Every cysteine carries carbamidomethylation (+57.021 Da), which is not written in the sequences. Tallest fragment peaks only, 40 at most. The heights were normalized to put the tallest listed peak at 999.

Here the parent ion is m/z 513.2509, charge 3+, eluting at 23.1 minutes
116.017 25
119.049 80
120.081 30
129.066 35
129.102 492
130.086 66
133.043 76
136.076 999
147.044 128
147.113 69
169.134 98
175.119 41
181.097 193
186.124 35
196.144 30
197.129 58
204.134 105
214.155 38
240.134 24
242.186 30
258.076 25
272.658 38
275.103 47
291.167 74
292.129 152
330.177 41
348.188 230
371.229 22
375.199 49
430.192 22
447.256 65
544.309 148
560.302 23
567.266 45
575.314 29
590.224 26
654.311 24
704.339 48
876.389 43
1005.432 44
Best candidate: YQIKEGDCPVGSGK
P(correct): 99%
Also possible: nothing close
Modified residues: only the fixed ones | Formula: C65H104N18O23S | Monoisotopic mass: 1536.7242 Da | Precursor mass error: +4.3 ppm | Protein: Thiol proteinase inhibitor (KNG1, A0A5F5PUE2) | Location: 75-88 | Observed mass: 1536.731 Da
Fragment matches:
m/z 136.076: immonium Y
m/z 129.102: y1-H2O
m/z 348.188: y4
m/z 292.129: b2
m/z 544.309: y6
m/z 204.134: y2
m/z 169.134: internal PV-CO
m/z 133.043: immonium C(cam)
m/z 291.167: y3
m/z 147.113: y1
m/z 130.086: y1-NH3
m/z 447.256: y5
m/z 197.129: internal PV
m/z 704.339: y7
m/z 275.103: b2-NH3
m/z 567.266: y11++
m/z 1005.432: y10
m/z 876.389: y9
m/z 330.177: y4-H2O
m/z 272.658: y6++
m/z 186.124: y2-H2O
m/z 242.186: internal IK
m/z 430.192: internal KEGD
m/z 371.229: internal IKE

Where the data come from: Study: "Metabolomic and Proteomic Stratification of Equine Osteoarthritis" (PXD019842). Taxon: Equus caballus. Recorded for this sample: material: synovial fluid; extract: native (no depletion). Proteolysis was carried out with trypsin. Spectra from Q Exactive.